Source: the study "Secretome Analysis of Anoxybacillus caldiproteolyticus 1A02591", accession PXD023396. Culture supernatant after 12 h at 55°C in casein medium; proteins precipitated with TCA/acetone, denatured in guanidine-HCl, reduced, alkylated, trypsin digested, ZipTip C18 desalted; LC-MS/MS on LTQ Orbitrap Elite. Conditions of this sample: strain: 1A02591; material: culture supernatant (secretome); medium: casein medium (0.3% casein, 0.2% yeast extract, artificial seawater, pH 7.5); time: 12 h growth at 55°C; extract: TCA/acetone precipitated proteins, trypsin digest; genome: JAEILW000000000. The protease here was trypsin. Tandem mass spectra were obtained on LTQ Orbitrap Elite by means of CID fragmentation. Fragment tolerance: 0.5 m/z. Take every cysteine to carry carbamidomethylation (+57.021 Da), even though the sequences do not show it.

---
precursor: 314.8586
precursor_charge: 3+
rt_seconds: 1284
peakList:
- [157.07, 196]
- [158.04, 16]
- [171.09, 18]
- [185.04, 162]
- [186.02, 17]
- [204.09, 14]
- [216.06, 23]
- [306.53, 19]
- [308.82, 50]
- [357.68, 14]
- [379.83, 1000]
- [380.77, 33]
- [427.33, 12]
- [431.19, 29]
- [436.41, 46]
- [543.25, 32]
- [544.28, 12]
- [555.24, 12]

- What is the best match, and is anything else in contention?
  AISKPIEGK (confident)

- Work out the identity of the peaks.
  a(2) 157.07
b(2) 185.04
parent-18^3 308.82
y(7)^2 379.83
y(8)^2 436.41
y(5) 543.25
y(5) iso1 544.28

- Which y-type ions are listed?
  y5, y7 and y8.

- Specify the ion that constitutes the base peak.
  The signal at m/z 379.83 is annotated y(7)^2: the last 7 residues (SKPIEGK), charge 2+.

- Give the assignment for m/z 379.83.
  The ion observed at m/z 379.83 is y(7)^2. It represents the last 7 residues (SKPIEGK), charge 2+.